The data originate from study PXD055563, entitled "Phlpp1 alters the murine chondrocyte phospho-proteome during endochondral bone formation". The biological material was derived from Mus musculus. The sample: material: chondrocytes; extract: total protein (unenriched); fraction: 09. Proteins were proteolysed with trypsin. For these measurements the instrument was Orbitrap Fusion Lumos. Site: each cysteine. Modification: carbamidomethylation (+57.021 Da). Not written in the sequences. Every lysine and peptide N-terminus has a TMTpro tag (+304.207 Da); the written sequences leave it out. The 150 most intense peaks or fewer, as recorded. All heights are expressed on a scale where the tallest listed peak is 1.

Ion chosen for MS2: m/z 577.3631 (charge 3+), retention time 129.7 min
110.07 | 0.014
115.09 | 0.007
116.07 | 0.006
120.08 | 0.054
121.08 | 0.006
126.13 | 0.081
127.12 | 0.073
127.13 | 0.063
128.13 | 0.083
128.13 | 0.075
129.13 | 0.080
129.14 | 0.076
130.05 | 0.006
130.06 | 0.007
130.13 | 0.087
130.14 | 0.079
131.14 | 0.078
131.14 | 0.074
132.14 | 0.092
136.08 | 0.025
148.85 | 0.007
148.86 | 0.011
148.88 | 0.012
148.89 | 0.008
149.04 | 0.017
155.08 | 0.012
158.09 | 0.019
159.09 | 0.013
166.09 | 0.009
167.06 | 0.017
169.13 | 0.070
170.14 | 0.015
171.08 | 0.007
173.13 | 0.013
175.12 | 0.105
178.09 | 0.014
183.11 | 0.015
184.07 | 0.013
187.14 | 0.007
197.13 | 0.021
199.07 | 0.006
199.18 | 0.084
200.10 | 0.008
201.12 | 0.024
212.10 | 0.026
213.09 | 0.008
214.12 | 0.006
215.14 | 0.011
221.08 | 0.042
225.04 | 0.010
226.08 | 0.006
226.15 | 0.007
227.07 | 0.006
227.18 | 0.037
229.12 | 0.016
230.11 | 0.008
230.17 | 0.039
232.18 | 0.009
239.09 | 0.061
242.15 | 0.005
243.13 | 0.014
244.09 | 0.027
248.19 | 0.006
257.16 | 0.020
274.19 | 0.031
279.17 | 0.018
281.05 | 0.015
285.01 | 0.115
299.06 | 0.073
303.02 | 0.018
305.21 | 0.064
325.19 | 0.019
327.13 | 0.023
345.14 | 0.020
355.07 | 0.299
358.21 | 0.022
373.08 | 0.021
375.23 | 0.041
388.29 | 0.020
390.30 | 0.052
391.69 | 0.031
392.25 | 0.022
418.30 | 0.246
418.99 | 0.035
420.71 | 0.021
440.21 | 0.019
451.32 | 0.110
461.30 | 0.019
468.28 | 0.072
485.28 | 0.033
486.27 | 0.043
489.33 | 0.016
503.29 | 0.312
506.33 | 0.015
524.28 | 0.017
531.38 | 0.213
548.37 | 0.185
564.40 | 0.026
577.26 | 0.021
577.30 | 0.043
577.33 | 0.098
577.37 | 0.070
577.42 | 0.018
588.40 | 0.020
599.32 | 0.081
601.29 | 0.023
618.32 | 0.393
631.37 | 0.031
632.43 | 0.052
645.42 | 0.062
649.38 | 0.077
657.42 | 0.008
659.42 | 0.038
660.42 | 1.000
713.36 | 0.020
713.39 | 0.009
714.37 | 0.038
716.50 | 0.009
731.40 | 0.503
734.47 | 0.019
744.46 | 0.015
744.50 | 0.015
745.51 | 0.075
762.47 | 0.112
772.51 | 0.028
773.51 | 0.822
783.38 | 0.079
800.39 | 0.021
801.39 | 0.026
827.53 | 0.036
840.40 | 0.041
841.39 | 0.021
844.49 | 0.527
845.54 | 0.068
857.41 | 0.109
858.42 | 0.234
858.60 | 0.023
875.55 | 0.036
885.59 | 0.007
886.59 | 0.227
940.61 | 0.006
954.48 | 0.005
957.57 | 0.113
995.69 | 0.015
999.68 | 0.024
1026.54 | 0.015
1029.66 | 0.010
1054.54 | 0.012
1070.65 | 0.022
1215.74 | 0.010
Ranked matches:
- LLELILLDQTVR [confident, 99%]
Modifications: only the fixed ones
Molecular formula: C73[13C]7H141N17[15N]2O22
Calculated mass: 1729.0674 Da
Cleavages seen: 11 of 11
From protein: Protein virilizer homolog (Virma, A2AIV2)
Protein positions: 534-545
Order taken from the database: none
Matched peaks: reporter ion (126.13), reporter ion (127.12), reporter ion (127.13), reporter ion (128.13), reporter ion (128.13), reporter ion (129.13), reporter ion (129.14), reporter ion (130.13), reporter ion (130.14), reporter ion (131.14), reporter ion (131.14), reporter ion (132.14), y1-NH3 (158.09), internal-TV-CO (173.13), y1 (175.12), internal-TV-H2O (183.11), internal-LI-CO (199.18), internal-TV (201.12), internal-QT-H2O (212.10), internal-LE-CO (215.14), internal-LI (227.18), internal-LD (229.12), internal-QT (230.11), internal-LE (243.13), internal-DQ (244.09), y2-NH3 (257.16), y2 (274.19), intact tag (305.21), internal-DQT-H2O (327.13), internal-DQT (345.14), y3-NH3 (358.21), y3 (375.23), a1 (390.30), b1 (418.30), y4-H2O (485.28), y4-NH3 (486.27), y4 (503.29), b2 (531.38), y5-NH3 (601.29), y5 (618.32), a3 (632.43), b3 (660.42), y6-H2O (713.39), y6 (731.40), a4 (745.51), b4 (773.51), y7 (844.49), a5 (858.60), b5 (886.59), y8 (957.57), b6 (999.68), y9 (1070.65)